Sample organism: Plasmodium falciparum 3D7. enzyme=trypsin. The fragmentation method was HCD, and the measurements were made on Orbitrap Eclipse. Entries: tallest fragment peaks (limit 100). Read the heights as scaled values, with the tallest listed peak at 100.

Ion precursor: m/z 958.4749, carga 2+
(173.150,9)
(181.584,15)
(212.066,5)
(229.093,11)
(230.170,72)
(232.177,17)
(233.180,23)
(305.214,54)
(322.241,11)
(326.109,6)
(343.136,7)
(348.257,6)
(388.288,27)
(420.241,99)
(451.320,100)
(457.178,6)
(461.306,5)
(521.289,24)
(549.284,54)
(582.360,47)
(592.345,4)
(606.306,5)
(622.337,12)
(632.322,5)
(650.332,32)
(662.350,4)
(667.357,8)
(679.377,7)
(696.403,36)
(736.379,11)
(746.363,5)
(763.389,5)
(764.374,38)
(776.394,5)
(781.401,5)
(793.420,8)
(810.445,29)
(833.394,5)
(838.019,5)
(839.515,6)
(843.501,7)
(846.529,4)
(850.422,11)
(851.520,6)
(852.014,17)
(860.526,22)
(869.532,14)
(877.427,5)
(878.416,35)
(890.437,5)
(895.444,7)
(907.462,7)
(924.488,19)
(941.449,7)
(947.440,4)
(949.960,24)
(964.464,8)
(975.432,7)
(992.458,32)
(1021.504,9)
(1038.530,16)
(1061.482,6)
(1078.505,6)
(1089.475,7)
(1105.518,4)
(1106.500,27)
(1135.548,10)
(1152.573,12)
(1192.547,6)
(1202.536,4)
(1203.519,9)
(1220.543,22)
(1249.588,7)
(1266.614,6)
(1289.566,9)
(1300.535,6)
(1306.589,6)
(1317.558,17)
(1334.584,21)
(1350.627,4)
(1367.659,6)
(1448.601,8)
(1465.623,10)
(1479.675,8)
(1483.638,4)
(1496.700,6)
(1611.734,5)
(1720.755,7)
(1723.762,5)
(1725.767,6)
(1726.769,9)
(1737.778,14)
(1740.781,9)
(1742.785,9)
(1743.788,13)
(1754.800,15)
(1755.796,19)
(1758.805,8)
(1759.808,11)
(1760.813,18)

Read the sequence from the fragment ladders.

From precursor m/z 958.4749 and charge 2+, the neutral mass comes to 1914.935 Da.

With water plus a proton (19.018) as the starting point, the y ladder from the C-terminus reads:
y1 451.320: +432.302 = K(+304.21)
y2 582.360: +131.040 = M
y3 696.403: +114.043 = N
y4 810.445: +114.042 = N
y5 924.488: +114.043 = N
y6 1038.530: +114.042 = N
y7 1152.573: +114.043 = N
y8 1266.614: +114.041 = N
y9 1367.659: +101.045 = T
y10 1496.700: +129.041 = E
MH+ - last y ion: 419.24 = D with the terminal +304.21

Reading the b ions from the N-terminus, with a proton (1.007) as the start:
b1 420.241: +419.234 = D with the terminal +304.21
b2 549.284: +129.043 = E
b3 650.332: +101.048 = T
b4 764.374: +114.042 = N
b5 878.416: +114.042 = N
b6 992.458: +114.042 = N
b7 1106.500: +114.042 = N
b8 1220.543: +114.043 = N
b9 1334.584: +114.041 = N
b10 1465.623: +131.039 = M
MH+ - H2O - last b ion: 432.31 = K(+304.21)

Match: (tmtpro)-DETNNNNNNMK(tmtpro), calculated mass 1914.935 Da.

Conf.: 99%
Assignments:
229.093: internal NN
305.214: intact tag
343.136: internal NNN
420.241: b1
451.320: y1
457.178: internal NNNN
521.289: a2
549.284: b2
582.360: y2
622.337: a3
632.322: b3-H2O
650.332: b3
679.377: y3-NH3
696.403: y3
736.379: a4
746.363: b4-H2O
764.374: b4
793.420: y4-NH3
810.445: y4
850.422: a5
878.416: b5
907.462: y5-NH3
924.488: y5
949.960: prec-NH3++
964.464: a6
975.432: b6-NH3
992.458: b6
1021.504: y6-NH3
1038.530: y6
1078.505: a7
1089.475: b7-NH3
1106.500: b7
1135.548: y7-NH3
1152.573: y7
1192.547: a8
1202.536: b8-H2O
1203.519: b8-NH3
1220.543: b8
1249.588: y8-NH3
1266.614: y8
1306.589: a9
1317.558: b9-NH3
1334.584: b9
1350.627: y9-NH3
1367.659: y9
1448.601: b10-NH3
1465.623: b10
1479.675: y10-NH3
1496.700: y10